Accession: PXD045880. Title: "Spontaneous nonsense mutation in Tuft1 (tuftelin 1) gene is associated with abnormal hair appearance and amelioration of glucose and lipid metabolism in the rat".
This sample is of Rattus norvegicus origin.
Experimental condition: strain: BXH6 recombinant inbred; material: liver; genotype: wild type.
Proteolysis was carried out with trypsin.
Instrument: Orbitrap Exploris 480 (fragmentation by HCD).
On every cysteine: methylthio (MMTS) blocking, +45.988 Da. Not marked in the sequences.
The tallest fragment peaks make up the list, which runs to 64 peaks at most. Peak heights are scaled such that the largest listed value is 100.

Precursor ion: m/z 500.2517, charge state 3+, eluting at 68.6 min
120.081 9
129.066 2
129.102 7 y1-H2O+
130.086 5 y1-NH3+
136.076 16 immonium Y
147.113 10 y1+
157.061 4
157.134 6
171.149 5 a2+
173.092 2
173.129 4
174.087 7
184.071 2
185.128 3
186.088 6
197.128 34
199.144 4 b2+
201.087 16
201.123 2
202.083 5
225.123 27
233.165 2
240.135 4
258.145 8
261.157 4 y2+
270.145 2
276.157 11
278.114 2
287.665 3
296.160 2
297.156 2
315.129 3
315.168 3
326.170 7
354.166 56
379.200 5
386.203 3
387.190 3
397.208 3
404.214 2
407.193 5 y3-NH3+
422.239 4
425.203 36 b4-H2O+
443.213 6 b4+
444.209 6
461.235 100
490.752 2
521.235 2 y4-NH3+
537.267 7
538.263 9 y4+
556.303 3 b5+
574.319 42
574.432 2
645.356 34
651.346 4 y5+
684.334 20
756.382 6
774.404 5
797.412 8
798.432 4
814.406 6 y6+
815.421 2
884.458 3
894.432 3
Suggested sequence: VVEDIEYLNYNK - 99%
Modifications: none | Error: -1.2 ppm | Bond coverage: 8 of 11 | Precursor neutral mass: 1497.733 Da | Stretches of unproven order: E3-D4, N9-Y10